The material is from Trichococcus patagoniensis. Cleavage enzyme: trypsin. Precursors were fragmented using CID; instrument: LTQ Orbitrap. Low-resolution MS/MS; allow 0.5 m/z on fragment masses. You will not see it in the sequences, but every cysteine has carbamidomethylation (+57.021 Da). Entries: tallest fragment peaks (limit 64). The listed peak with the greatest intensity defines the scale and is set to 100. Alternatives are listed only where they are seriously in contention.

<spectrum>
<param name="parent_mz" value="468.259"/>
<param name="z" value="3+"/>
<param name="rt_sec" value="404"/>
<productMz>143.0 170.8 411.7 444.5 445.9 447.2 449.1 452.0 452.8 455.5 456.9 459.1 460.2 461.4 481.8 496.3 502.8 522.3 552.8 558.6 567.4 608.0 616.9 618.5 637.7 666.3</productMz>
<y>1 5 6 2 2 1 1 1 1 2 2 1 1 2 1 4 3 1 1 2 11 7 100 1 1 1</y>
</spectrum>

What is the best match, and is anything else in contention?
AVVETEKEANKGK (99%)

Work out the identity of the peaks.
ion	m/z
y11^3	411.7
y9^2	502.8
y10^2	567.4
y11-H2O^2	608.0
y11^2	616.9